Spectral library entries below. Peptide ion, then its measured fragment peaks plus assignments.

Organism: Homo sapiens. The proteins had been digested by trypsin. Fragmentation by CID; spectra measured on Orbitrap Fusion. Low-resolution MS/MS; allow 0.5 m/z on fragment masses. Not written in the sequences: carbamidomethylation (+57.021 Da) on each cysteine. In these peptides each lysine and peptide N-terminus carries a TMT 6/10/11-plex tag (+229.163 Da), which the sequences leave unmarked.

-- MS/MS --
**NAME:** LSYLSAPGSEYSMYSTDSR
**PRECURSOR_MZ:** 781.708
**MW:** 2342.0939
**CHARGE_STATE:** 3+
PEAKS
864.35; 100% "b6"
754.98; 91%
760.38; 90%
740.42; 86% "y13^2+"
728.32; 45% "y6"
770.00; 41%
946.20; 39% "y8"
565.23; 39% "y5 or a3"
799.63; 34% "b13-H2O^2+"
734.06; 33% "b12-H2O^2+"
742.88; 32% "b12^2+"
890.36; 30% "b14^2+"
699.50; 30% "b11^2+"
933.51; 23% "b15^2+ or a7"
889.59; 21%
865.48; 20% "b6 isotope"
763.84; 19%
746.25; 16%
751.57; 16%
749.70; 16%
859.26; 16% "y7"
765.57; 15%
1109.15; 15% "y9"
731.10; 15%
608.97; 14% "b10-H2O^2+"
478.29; 13% "y4"
808.46; 13% "b13^2+"
731.92; 13%
715.11; 13%
618.05; 12% "b10^2+"
1084.97; 12% "b18^2+"
793.41; 12% "b5"
706.41; 12% "b4"
846.44; 11% "b6-H2O"
766.97; 11%
665.61; 11%
810.54; 11%
729.58; 11%
983.92; 10% "b16^2+"
772.54; 10%
849.32; 9%
529.26; 9%
725.00; 9%
975.33; 8%
656.41; 8%
915.11; 8%
377.28; 8% "y3"
1479.61; 8% "y13"
637.10; 8%
860.31; 8% "y7 isotope"
566.40; 8%
834.46; 7%
376.40; 7%
707.62; 7%
580.59; 7%
593.45; 7% "b3"
1092.55; 7%
547.34; 7%
759.07; 7%
430.71; 7%
1110.19; 7% "y9 isotope"
974.57; 7%
710.22; 6% "y6-H2O"
262.24; 6% "y2"
Confidence: 0.99

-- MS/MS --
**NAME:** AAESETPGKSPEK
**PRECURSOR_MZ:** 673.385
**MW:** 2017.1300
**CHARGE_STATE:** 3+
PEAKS
651.88; 100% "y8^2+"
931.45; 98%
932.37; 96%
930.55; 89%
600.98; 84% "y7^2+"
602.44; 43% "y3"
646.72; 43%
665.54; 38% "b9^2+"
759.61; 37% "y10^2+"
658.71; 35%
709.03; 34% "b10^2+"
689.43; 33% "y4"
859.40; 31% "y12^2+"
818.50; 31% "b6"
717.21; 26%
894.94; 26%
821.94; 26% "b12^2+"
501.29; 21% "b3"
667.48; 19% "precursor-H2O^3+"
922.39; 19%
376.29; 18% "y1"
823.84; 18% "y11^2+"
230.16; 16%
923.45; 14%
831.05; 13%
301.27; 11% "b1"
663.44; 11%
620.94; 11%
699.73; 10%
656.61; 10% "b9-H2O^2+"
921.54; 10%
372.62; 9%
622.22; 8%
655.26; 8%
643.11; 7%
664.31; 7%
630.88; 7%
641.44; 7%
686.81; 7%
694.77; 7%
645.49; 7%
718.20; 6%
1200.46; 6%
716.07; 6% "y9^2+"
588.37; 5% "b4"
693.93; 5%
603.48; 5% "y3 isotope"
908.83; 5%
629.92; 5%
524.43; 5%
473.43; 5%
552.33; 5% "y6^2+"
629.25; 5%
377.23; 4% "y1 isotope"
774.29; 4%
634.86; 4%
273.28; 4% "a1"
523.42; 4%
634.08; 4%
502.25; 4% "b3 isotope"
929.69; 4%
642.31; 4%
657.73; 4%
815.48; 4%
Confidence: 0.99

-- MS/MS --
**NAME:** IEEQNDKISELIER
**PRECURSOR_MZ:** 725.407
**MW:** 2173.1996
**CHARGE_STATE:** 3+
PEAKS
704.49; 100%
609.15; 40% "y8^2+"
1009.08; 38%
1010.55; 36%
823.06; 19% "b10^2+"
879.74; 17% "b11^2+"
1000.93; 17% "b13^2+"
958.21; 14%
916.66; 11% "y13^2+"
670.15; 11%
852.11; 11% "y12^2+"
530.18; 11% "y4"
1000.17; 10%
715.03; 10% "b8^2+"
636.67; 10%
936.21; 9% "b12^2+"
658.64; 9% "b7^2+"
709.86; 8%
1001.89; 8%
959.26; 8%
787.60; 6% "y11^2+"
972.97; 6%
711.39; 6% "b4-H2O"
803.75; 6%
699.48; 6%
761.35; 5%
893.50; 5%
586.87; 5%
601.38; 5% "b3"
758.46; 5% "b9^2+"
908.88; 5%
703.48; 5%
991.10; 5%
590.21; 4%
716.88; 4%
549.97; 4%
690.68; 4%
713.60; 4%
816.97; 4%
793.70; 4%
905.25; 4%
746.35; 3% "y6"
778.95; 3%
698.36; 3%
343.33; 3% "b1"
693.14; 3%
941.20; 3%
708.23; 3%
472.28; 3% "b2"
860.31; 3%
843.35; 3%
693.84; 3%
841.32; 3%
760.29; 3%
706.60; 3%
842.33; 3%
569.29; 3%
627.24; 3%
593.29; 3%
907.52; 3%
643.31; 3%
673.26; 3%
809.13; 3%
230.25; 3%
Confidence: 0.99

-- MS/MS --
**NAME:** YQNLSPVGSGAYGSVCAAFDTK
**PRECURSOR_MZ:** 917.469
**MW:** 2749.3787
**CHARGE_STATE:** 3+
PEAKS
1188.70; 100%
846.75; 48% "b15-H2O^2+"
836.80; 40%
1007.36; 37%
835.34; 35% "b5"
906.04; 32%
739.33; 26% "y4"
1041.22; 26% "y7"
652.86; 25%
592.34; 24% "y3"
1042.17; 23%
971.52; 23%
1032.27; 22%
810.31; 21% "y5"
1006.41; 21% "b18^2+"
376.32; 20% "y1"
1031.26; 19%
477.35; 19% "y2"
811.47; 19%
797.41; 18%
740.35; 18%
748.34; 17% "b4"
1080.85; 17%
1043.53; 15%
734.23; 14% "b12^2+"
721.27; 14% "y4-H2O"
891.56; 14%
882.49; 14%
763.06; 13%
896.75; 12%
574.33; 12% "y3-H2O"
1142.29; 11%
881.28; 11% "y6"
1304.45; 11%
749.31; 11% "b4 isotope"
847.94; 11%
900.01; 10%
593.45; 10% "y3 isotope"
998.22; 10%
855.77; 9% "b15^2+"
860.78; 9% "y15^2+"
1080.14; 9% "b19^2+"
1467.76; 9%
1033.34; 9%
1303.50; 9% "b11"
1710.93; 9%
806.07; 8% "b14^2+"
1179.54; 8% "y21^2+"
722.33; 8% "y4-H2O isotope"
1024.29; 8%
959.01; 8%
792.36; 8% "y5-H2O"
1026.52; 7%
1466.76; 7% "b12"
962.80; 7%
997.32; 7% "b18-H2O^2+"
1137.98; 7% "b20^2+"
1023.22; 7%
926.07; 6%
1129.13; 6%
1285.42; 6%
761.89; 6%
1175.26; 6%
863.28; 6% "y6-H2O"
Confidence: 0.99